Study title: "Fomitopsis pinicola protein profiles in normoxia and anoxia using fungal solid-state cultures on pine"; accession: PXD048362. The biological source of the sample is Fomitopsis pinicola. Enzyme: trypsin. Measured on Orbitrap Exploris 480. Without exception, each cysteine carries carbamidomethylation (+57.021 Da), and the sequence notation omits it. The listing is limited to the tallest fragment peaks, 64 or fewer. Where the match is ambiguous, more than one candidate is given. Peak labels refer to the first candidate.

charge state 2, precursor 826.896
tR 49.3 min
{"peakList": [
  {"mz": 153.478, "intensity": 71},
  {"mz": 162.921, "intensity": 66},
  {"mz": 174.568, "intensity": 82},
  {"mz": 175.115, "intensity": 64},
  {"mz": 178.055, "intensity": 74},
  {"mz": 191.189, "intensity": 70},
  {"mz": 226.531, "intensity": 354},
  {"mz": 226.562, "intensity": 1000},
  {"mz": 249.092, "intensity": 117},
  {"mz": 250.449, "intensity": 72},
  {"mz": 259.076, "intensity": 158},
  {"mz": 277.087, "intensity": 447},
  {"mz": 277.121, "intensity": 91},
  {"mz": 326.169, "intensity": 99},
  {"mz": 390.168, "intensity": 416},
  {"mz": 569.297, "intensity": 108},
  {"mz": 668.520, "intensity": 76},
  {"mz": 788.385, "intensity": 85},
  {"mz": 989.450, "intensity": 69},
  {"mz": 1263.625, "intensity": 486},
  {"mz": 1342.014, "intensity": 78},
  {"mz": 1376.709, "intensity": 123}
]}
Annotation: {"1263.625": "y11+", "1376.709": "y12+ +L", "277.087": "b2+ +M[Oxidation]E", "390.168": "b3+ +L", "259.076": "b2-H2O+", "326.169": "b3-CH4SO+", "249.092": "a2+", "569.297": "internal PATDAL"}
Peptide call: M[Oxidation]ELPATDALYEQQK
Confidence in the match: 0.60